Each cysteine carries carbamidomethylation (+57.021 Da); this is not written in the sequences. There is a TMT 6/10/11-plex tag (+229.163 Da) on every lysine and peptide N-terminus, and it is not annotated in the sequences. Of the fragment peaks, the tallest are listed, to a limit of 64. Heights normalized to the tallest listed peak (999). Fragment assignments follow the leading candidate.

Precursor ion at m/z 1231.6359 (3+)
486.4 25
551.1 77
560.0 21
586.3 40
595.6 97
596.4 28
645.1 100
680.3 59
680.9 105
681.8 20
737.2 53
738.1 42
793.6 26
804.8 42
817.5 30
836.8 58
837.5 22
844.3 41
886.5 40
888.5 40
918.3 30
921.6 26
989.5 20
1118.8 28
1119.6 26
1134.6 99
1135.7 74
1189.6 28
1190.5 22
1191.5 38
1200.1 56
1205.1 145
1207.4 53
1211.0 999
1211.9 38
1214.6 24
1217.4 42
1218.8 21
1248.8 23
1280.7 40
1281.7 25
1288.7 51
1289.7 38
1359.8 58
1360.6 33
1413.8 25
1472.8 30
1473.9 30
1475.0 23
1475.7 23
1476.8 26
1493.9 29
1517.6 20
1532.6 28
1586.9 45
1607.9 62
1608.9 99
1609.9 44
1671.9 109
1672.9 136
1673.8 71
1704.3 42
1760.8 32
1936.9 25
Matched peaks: 1134.6 [y9], 1475.7 [y12], 1671.9 [y14], 888.5 [b8], 989.5 [b9], 1118.8 [b10], 1189.6 [b11], 595.6 [b11++], 1288.7 [b12], 645.1 [b12++], 1359.8 [b13], 1472.8 [b14], 1135.7 [y9 13C], 1190.5 [b11 13C], 1289.7 [b12 13C], 1360.6 [b13 13C], 1473.9 [b14 13C], 1476.8 [y12 13C], 1672.9 [y14 13C]
Match: DLGGSSAATEAVAILTATYPVGHM(ox)PYGWLTEIR (confidence 90%)
Modifications: oxidation on M24
Calculated monoisotopic mass: 3691.8759 Da
Error: +2.7 ppm
Intensity explained: 27%
Bonds covered: 10 of 32
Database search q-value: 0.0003
Observed mass: 3691.886 Da

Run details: The sample under study is from Mus musculus. Sample conditions: strain: NIH3T3; material: cell lysate; extract: biotinylated 20(S)-hydroxycholesterol probe pulldown; method: TMT6plex labelling, real-time search. Digestion of the proteins employed trypsin. Fragmentation type: CID. The fragment scans are low resolution (about ±0.5 m/z).